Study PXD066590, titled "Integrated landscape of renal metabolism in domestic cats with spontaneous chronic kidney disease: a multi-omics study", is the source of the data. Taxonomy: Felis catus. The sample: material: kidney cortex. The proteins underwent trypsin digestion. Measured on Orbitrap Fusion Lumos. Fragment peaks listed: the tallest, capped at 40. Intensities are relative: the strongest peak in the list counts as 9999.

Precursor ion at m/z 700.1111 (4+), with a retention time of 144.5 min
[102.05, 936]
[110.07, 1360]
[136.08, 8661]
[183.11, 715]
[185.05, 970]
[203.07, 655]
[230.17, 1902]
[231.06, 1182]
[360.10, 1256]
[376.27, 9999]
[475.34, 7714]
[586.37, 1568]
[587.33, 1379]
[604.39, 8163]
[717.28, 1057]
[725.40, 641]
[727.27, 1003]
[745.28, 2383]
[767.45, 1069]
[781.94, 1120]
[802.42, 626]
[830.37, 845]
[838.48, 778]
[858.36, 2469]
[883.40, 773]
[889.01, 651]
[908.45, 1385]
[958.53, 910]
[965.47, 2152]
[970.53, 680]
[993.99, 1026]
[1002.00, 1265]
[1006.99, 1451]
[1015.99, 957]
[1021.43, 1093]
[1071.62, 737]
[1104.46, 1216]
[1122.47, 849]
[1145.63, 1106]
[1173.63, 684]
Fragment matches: y1 +K(tmt) 376.27; y2 +V 475.34; y3 +E 604.39; y4 +Y 767.45; y10^2+ 725.40; y11^2+ +I 781.94; y12^2+ +L 838.48; y13^2+ +T 889.01; y14^2+ +Y 970.53; b2 +DD 231.06; b3 +E 360.10; b6 +FTH 745.28; b7 +L 858.36; b8 +Y 1021.43; b9 +T 1122.47; b15^2+ 908.45; b16^2+ +N 965.47; b17^2+ +T 1015.99; y3-H2O 586.37; b6-H2O 727.27; b9-H2O 1104.46; b17-H2O^2+ 1006.99; a2 203.07; a6 717.28; a7 830.37; immonium E 102.05; immonium H 110.07; immonium Y 136.08; cleaved tag 230.17
Top hit: DDEFTHLYTLIVRPDNTYEVK(tmt)
Probability correct: 99%
Modifications: a TMT 6/10/11-plex tag on K21
Molecular formula: C124[13C]4H194N29[15N]O40
Calculated monoisotopic mass: 2796.4173 Da
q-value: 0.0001